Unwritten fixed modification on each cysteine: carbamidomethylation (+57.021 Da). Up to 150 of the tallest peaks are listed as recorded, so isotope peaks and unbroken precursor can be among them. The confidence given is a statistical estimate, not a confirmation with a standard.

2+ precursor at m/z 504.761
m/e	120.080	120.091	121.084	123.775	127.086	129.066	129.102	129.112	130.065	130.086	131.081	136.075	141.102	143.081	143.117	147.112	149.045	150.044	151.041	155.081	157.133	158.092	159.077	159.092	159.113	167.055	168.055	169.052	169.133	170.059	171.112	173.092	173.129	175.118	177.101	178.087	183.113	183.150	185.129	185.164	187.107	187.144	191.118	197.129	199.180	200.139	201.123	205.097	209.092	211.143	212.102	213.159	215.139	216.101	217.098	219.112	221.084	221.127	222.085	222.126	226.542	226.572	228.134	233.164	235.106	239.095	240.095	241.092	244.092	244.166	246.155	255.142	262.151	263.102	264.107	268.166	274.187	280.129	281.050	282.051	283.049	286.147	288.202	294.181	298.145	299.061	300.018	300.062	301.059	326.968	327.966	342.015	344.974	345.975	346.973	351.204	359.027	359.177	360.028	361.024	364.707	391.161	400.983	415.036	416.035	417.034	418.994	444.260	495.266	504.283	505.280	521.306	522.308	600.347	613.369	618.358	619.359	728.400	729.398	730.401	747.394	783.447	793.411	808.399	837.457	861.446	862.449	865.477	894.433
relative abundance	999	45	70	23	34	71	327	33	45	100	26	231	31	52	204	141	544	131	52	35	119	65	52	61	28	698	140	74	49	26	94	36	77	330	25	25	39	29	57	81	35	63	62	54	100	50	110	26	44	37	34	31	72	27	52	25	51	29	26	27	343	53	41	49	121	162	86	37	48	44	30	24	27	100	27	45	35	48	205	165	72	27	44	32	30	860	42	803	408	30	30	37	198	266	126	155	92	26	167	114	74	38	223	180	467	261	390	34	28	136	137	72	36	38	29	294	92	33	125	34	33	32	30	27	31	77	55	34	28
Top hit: FDQPGLGFK
Confidence: 99%
Not ruled out: -
Molecular formula: C48H69N11O13
Calculated mass: 1007.5076 Da
Share of listed intensity explained: 20%
Precursor neutral mass: 1007.507 Da
Peak labels:
* 120.08 = Imm-F
* 121.08 = Imm-F isotope
* 129.10 = y1-H2O+
* 130.09 = y1-NH3+
* 147.11 = y1+
* 235.11 = a2+
* 263.10 = b2+
* 264.11 = b2+ isotope
* 294.18 = y2+
* 351.20 = y3+
* 391.16 = b3+
* 521.31 = y5+
* 522.31 = y5+ isotope
* 618.36 = y6+
* 619.36 = y6+ isotope
* 729.40 = y7-NH3+
* 730.40 = y7-NH3+ isotope
* 861.45 = y8+
* 862.45 = y8+ isotope

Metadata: Proteins run on SDS-PAGE (short or long migration), excised from a single band, with or without cysteine reduction/alkylation, trypsin digestion; Orbitrap Exploris 480 data-dependent acquisition. The protein sample was treated with trypsin for digestion. The spectra come from Orbitrap Exploris 480, and fragmentation was by HCD.